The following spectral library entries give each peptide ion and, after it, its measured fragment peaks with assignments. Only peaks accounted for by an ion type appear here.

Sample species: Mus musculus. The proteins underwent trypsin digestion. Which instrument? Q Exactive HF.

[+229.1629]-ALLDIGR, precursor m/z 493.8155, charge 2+
112.088(13.6) [immonium R-NH3]
158.093(30.4) [y(1)-NH3]
171.114(3.5) [internal IG]
175.119(63.8) [y(1)]
201.124(7.1) [internal LD-CO]
215.114(23.1) [y(2)-NH3]
229.119(5.2) [internal LD]
230.171(72.9) [intact tag]
232.141(10.7) [y(2)]
273.213(17.4) [a(1)]
301.208(37.7) [b(1)]
328.198(7.0) [y(3)-NH3]
342.203(10.1) [internal LLD]
345.225(100.0) [y(3)]
386.297(9.1) [a(2)]
414.292(35.7) [b(2)]
443.226(2.8) [y(4)-NH3]
460.253(4.5) [y(4)]
499.382(3.4) [a(3)]
527.377(19.2) [b(3)]
573.334(3.8) [y(5)]
642.404(93.8) [b(4)]
686.422(6.9) [y(6)]
Certainty: 0.99

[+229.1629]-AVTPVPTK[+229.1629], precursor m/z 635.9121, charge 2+
199.109(2.7) [internal TP]
230.171(100.0) [intact tag]
273.213(12.7) [a(1)]
301.208(28.7) [b(1)]
372.281(7.3) [a(2)]
376.276(40.1) [y(1)]
400.276(22.6) [b(2)]
473.329(13.0) [a(3)]
477.326(2.5) [y(2)]
483.314(5.6) [b(3)-H2O]
501.324(17.4) [b(3)]
556.369(3.1) [y(3)-H2O]
574.377(56.2) [y(3)]
580.369(3.0) [b(4)-H2O]
669.454(5.5) [a(5)]
673.446(3.0) [y(4)]
697.446(7.6) [b(5)]
770.501(11.6) [y(5)]
871.542(4.9) [y(6)]
Certainty: 0.99

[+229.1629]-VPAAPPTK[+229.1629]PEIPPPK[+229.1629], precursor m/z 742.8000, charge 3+
141.102(2.9) [internal PA-CO]
167.118(1.8) [internal PP-CO]
169.097(6.3) [internal PA]
195.113(2.9) [internal PP]
227.103(2.7) [internal PE]
230.171(100.0) [intact tag]
240.135(4.9) [internal PAA]
285.695(3.5) [y(3)²⁺]
301.244(36.9) [a(1)]
329.239(41.1) [b(1)]
337.188(2.5) [internal PAAP]
376.276(19.8) [y(1)]
426.293(1.7) [b(2)]
469.334(1.9) [a(3)]
473.329(23.5) [y(2)]
497.330(7.9) [b(3)]
540.372(3.6) [a(4)]
556.367(2.5) [internal PTK[+229.1629]]
568.367(13.4) [b(4)]
570.383(29.9) [y(3)]
610.894(2.4) [b(8)²⁺]
653.420(7.8) [internal PPTK[+229.1629]]
667.436(49.1) [y(4)]
723.941(5.2) [b(10)²⁺]
781.487(2.7) [y(10)²⁺]
782.459(2.4) [internal PTK[+229.1629]PE]
830.018(8.8) [y(11)²⁺]
879.516(10.1) [internal PPTK[+229.1629]PE]
895.548(1.9) [internal PTK[+229.1629]PEI]
1006.617(4.9) [y(7)]
Certainty: 0.99

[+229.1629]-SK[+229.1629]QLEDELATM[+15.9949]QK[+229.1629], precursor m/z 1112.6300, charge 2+
230.171(100.0) [intact tag]
317.203(5.4) [b(1)]
376.276(29.8) [y(1)]
504.335(12.4) [y(2)]
587.373(15.8) [y(3)-CH4SO]
644.862(9.7) [b(7)²⁺]
646.466(6.2) [a(2)]
674.463(11.3) [b(2)]
688.423(11.9) [y(4)-CH4SO]
701.399(3.7) [b(8)²⁺]
736.925(2.4) [b(9)²⁺]
759.458(10.8) [y(5)-CH4SO]
774.523(7.1) [a(3)]
802.521(12.8) [b(3)]
872.542(8.1) [y(6)-CH4SO]
887.611(2.1) [a(4)]
915.603(8.0) [b(4)]
1001.587(15.4) [y(7)-CH4SO]
1044.648(11.8) [b(5)]
1080.630(63.7) [parent-CH4SO²⁺]
1116.612(6.4) [y(8)-CH4SO]
1159.675(42.0) [b(6)]
1260.723(2.1) [a(7)]
1288.716(17.1) [b(7)]
1373.801(6.4) [a(8)]
1401.809(13.0) [b(8)]
1472.827(7.3) [b(9)]
Certainty: 0.99